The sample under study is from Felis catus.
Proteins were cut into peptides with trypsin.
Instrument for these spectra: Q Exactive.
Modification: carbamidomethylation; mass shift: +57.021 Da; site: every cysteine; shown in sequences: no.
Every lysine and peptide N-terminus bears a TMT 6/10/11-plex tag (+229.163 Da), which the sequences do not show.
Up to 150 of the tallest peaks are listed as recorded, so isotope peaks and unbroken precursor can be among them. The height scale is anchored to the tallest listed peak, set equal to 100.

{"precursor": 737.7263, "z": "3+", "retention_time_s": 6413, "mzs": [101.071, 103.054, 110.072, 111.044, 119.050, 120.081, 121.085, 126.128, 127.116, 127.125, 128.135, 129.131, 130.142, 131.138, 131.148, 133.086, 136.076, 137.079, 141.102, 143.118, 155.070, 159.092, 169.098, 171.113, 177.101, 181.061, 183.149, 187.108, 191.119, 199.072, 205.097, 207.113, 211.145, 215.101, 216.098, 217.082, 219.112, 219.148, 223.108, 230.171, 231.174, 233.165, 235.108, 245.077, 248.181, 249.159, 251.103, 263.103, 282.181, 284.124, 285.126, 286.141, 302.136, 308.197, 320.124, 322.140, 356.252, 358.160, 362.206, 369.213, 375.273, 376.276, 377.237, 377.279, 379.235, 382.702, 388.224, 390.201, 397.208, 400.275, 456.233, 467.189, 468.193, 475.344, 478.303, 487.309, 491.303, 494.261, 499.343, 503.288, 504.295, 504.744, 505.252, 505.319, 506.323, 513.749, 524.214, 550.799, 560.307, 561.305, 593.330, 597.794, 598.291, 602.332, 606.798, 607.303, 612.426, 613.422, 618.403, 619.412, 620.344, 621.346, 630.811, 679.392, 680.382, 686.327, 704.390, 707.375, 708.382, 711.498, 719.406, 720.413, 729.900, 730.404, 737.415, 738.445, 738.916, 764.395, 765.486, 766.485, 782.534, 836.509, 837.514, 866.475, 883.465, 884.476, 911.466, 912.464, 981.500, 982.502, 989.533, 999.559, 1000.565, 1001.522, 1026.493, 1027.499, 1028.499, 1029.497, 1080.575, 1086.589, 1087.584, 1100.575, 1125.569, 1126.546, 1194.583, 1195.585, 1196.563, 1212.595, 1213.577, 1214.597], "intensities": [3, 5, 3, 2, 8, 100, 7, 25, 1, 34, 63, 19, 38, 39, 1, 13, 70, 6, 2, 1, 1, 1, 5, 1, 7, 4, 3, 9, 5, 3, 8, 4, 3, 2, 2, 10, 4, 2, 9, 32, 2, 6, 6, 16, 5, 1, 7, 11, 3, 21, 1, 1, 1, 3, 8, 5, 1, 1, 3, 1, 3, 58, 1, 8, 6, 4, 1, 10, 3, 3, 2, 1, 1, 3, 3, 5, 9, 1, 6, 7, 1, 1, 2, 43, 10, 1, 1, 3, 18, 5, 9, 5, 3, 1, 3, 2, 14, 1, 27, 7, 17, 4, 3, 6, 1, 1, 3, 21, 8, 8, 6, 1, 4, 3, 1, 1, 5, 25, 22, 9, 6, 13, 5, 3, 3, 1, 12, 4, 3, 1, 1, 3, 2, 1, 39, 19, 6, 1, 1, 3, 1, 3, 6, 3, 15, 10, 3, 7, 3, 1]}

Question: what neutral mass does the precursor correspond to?
M = (m/z − 1.00728) × 3 = 2210.157 Da.

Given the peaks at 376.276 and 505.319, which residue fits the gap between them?
Observed 129.043, residue mass 129.043, matched to glutamate (E).

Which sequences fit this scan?
CLGFGFDVSYAFLEK
Match probability: 0.99

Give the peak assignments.
120.081 is imm F, 121.085 is imm F 13C, 126.128 is tag reporter, 127.125 is tag reporter, 128.135 is tag reporter, 129.131 is tag reporter, 130.142 is tag reporter, 131.138 is tag reporter, 131.148 is tag reporter, 136.076 is imm Y, 137.079 is imm Y 13C, 143.118 is int(LG-CO), 169.098 is int(VS-H2O), 171.113 is int(LG), 177.101 is int(GF-CO), 187.108 is int(VS), 191.119 is int(AF-CO), 205.097 is int(GF), 207.113 is int(YA-CO), 215.101 is int(DV), 219.112 is int(AF), 223.108 is int(SY-CO), 230.171 is tag ion, 231.174 is tag ion 13C, 235.108 is int(YA), 251.103 is int(SY), 263.103 is int(FD), 284.124 is int(DVS-H2O), 285.126 is int(DVS-H2O) 13C, 302.136 is int(DVS), 320.124 is int(GFD), 322.140 is int(SYA), 362.206 is a1, 376.276 is y1, 377.279 is y1 13C, 390.201 is b1, 487.309 is y2-H2O, 503.288 is b2, 504.295 is b2 13C, 505.319 is y2, 506.323 is y2 13C, 560.307 is b3, 618.403 is y3, 619.412 is y3 13C, 707.375 is b4, 708.382 is b4 13C, 764.395 is b5, 836.509 is y5, 837.514 is y5 13C, 883.465 is a6, 911.466 is b6, 912.464 is b6 13C, 1026.493 is b7, 1027.499 is b7 13C, 1028.499 is b7 13C2, 1029.497 is b7 13C3, 1125.569 is b8, 1194.583 is b9-H2O, 1195.585 is b9-H2O 13C, 1212.595 is b9

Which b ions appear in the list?
b1, b2, b3, b4, b5, b6, b7, b8 and b9.

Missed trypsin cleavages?
Missed cleavages: none.

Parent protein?
Inter-alpha-trypsin inhibitor heavy chain H4 (ITIH4, Q3T052, Bos taurus), residues 415 to 429; it is shared, with other genes numbering 1.